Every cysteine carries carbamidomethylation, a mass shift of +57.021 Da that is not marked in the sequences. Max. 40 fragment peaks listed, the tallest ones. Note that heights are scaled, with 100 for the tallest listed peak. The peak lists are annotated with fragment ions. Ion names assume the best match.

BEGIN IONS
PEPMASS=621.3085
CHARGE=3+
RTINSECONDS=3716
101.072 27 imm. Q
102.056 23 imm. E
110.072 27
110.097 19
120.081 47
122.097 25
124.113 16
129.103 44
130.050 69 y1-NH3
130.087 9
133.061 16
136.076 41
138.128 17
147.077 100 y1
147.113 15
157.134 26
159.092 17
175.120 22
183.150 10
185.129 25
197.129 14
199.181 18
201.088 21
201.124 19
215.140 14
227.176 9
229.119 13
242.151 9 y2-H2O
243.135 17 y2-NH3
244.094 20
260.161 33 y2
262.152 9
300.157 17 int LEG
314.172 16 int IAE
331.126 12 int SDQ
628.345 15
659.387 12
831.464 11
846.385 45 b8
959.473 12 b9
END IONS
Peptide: KLEGDSTDLSDQIAELQ (probable, 90%)
Formula: C77H128N20O33
Calculated monoisotopic mass: 1860.8953 Da
Precursor mass error: +4.5 ppm
Explained intensity: 41%
Backbone bonds with an ion: 4 of 16
Protein's organism: Homo sapiens
Measured neutral mass: 1860.904 Da
Termini: one end was not made by the enzyme
Residues the ladder does not order: K1-D8, S10-E15

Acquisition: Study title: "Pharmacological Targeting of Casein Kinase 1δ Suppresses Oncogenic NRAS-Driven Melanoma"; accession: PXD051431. Sample: Homo sapiens. Sample conditions: strain: SK-MEL-103; material: cells; treatment: bait: FLAG-S-NRAS Q61R; extract: tandem affinity purification (anti-FLAG then S-protein). The digest was prepared with trypsin. Setup: Q Exactive, HCD.